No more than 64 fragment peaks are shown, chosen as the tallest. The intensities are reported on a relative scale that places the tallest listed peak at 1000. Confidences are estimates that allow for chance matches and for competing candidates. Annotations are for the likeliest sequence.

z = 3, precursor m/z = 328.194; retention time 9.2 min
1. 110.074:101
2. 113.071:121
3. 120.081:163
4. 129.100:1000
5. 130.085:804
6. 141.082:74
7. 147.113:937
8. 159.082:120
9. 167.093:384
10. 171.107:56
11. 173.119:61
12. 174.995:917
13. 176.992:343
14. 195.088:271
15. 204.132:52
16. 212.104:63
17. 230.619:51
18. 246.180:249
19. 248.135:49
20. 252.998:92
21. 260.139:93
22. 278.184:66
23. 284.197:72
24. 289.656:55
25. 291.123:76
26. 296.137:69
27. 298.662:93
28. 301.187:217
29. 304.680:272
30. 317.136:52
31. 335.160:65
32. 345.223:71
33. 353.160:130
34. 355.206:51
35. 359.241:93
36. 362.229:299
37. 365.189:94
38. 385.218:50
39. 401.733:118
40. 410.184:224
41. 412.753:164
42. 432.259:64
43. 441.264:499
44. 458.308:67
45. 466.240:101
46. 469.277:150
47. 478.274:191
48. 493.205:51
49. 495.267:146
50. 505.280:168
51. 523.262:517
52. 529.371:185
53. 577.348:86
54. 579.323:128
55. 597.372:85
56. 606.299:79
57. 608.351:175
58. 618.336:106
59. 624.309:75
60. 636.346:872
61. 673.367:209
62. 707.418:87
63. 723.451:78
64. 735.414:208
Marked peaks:
y1 +K	147.11
y2 +V	246.18
y5 +GLL	529.37
y6 +H[Carbamidomethyl]	723.45
y6(2+)	362.23
y7(2+) +T	412.75
y8(2+) +G	441.26
b6	624.31
y1-17	130.09
y8-18(2+)	432.26
b6-18	606.30
internal-GLL	284.20
internal-TH[Carbamidomethyl]GL	466.24
internal-H[Carbamidomethyl]GLL	478.27
Suggested sequence: TGTH[Carbamidomethyl]GLLVK (likely)
Neutral mass: 981.560 Da

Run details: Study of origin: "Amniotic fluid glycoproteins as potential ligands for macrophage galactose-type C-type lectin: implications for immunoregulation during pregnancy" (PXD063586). Sample species: Homo sapiens. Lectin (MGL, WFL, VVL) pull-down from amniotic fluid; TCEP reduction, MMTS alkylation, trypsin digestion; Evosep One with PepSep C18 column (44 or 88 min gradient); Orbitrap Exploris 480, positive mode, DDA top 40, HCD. Conditions of this sample: material: amniotic fluid. Proteins were subjected to digestion with trypsin. Which instrument? Orbitrap Exploris 480.